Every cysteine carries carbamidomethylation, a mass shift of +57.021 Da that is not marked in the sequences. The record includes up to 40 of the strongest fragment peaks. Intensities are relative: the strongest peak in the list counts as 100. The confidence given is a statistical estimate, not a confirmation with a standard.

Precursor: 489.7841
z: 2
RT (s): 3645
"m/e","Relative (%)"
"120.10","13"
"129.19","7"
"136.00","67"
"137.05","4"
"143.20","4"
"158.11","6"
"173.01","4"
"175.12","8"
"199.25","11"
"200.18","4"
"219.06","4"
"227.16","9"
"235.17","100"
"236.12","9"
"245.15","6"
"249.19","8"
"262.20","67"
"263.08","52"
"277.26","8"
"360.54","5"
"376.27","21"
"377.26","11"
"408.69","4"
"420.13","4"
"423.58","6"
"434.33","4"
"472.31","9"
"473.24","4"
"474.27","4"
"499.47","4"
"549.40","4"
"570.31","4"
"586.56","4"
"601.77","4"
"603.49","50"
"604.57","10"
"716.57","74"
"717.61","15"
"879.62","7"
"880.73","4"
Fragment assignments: 175.12 = y1, 262.20 = y2, 603.49 = y5, 716.57 = y6, 879.62 = y7, 376.27 = b3, 158.11 = y1-NH3, 472.31 = y4-H2O, 235.17 = a2, 136.00 = immonium Y, 604.57 = y5 13C, 880.73 = y7 13C
Sequence: VYLLIDSR
Certainty: 99%
Mods: none
Molecular formula: C45H75N11O13
Error: -1.0 ppm
Intensity explained: 66%
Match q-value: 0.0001

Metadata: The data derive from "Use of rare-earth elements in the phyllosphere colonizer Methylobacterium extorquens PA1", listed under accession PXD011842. The sample originates from Methylorubrum extorquens PA1. Sample details: strain: PA1; material: bacterial cells. Digestion: trypsin. Spectra were acquired by HCD fragmentation; the instrument was Orbitrap Fusion. Low-resolution MS/MS; allow 0.5 m/z on fragment masses.